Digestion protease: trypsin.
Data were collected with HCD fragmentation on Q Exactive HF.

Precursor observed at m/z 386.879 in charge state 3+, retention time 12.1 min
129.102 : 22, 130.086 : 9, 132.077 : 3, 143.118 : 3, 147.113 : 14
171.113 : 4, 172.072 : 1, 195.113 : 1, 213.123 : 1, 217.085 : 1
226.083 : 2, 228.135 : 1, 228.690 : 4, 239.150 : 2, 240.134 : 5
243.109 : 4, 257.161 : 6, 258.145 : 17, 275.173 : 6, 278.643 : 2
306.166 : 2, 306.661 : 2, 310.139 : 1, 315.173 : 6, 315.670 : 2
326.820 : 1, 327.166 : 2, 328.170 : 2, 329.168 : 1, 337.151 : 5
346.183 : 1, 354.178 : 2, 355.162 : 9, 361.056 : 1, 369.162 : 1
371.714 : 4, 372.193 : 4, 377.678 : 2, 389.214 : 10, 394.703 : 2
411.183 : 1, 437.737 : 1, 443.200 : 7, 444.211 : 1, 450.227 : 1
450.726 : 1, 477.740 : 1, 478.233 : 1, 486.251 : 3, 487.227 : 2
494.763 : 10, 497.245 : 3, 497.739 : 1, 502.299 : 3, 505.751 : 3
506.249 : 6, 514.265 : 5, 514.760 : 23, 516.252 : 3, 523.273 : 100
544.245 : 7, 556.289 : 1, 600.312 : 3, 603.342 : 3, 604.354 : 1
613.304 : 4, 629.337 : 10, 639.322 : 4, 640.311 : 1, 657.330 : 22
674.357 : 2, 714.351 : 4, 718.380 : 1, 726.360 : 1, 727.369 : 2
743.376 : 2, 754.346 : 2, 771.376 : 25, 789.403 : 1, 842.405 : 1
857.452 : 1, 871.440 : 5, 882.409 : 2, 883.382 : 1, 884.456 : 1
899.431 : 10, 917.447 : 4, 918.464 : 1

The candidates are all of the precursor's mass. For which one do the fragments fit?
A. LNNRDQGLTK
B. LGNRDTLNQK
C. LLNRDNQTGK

Select B (LGNRDTLNQK).

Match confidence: 0.99
Matched peaks:
129.10  y1-H2O
130.09  y1-NH3
143.12  a2
147.11  y1
171.11  b2
172.07  GN internal
195.11  y3 2+
228.14  LN internal
243.11  NQ internal
257.16  a3
258.15  y2-NH3
275.17  y2
278.64  b5 2+
328.17  GNR internal
329.17  b6 2+
372.19  y3-NH3
389.21  y3
437.74  y7 2+
443.20  GNRD internal
444.21  DTLN internal
486.25  y8-NH3 2+
487.23  NRDT internal
494.76  y8 2+
502.30  y4
514.27  y9-H2O 2+
514.76  y9-NH3 2+
523.27  y9 2+
556.29  b5
603.34  y5
629.34  a6
639.32  b6-H2O
640.31  b6-NH3
657.33  b6
718.38  y6
857.45  y7-NH3
884.46  b8